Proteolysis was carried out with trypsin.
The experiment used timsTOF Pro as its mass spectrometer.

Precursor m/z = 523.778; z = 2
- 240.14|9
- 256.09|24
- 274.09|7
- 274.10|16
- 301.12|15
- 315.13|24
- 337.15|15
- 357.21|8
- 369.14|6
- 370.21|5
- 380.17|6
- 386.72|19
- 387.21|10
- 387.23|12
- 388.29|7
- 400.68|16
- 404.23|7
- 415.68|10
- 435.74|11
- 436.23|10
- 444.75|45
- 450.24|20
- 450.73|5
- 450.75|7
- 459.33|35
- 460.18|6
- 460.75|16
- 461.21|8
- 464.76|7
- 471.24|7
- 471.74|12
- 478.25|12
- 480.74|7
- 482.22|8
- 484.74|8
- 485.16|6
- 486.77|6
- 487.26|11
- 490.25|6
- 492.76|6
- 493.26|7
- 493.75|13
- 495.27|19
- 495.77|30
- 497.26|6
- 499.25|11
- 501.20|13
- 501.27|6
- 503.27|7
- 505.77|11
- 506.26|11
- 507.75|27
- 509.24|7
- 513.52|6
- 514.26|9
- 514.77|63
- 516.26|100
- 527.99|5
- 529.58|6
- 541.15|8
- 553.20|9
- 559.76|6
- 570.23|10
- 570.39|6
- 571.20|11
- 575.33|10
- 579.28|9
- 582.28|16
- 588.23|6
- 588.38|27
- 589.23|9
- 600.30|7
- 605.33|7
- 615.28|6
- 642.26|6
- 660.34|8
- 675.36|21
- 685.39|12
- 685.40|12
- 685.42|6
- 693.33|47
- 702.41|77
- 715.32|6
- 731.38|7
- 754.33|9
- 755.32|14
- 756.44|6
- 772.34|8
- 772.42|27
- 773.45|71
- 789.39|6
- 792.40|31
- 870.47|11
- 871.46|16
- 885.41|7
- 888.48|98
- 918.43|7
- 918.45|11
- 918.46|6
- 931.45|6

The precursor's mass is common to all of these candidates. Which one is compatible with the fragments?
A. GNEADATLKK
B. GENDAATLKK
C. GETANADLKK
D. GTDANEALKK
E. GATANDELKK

D, i.e. GTDANEALKK. A count of matched b and y ions gives 5 for A, 5 for B, 4 for C, 13 for D and 4 for E.

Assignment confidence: 0.99
Marked peaks: y3 = 388.29, y4 = 459.33, y5 = 588.38, y6 = 702.41, y7 = 773.45, y7^2+ = 387.23, y8 = 888.48, y8^2+ = 444.75, y9^2+ = 495.27, b3 = 274.10, b6 = 588.23, b8 = 772.34, b9^2+ = 450.73, y6-17 = 685.39, y7-17 = 756.44, y8-18 = 870.47, y8-17 = 871.46, y8-18^2+ = 435.74, y8-17^2+ = 436.23, b3-18 = 256.09, b6-17 = 571.20, b8-18 = 754.33, b8-17 = 755.32, prec-18^2+ = 514.77, int DAN = 301.12, int ANE = 315.13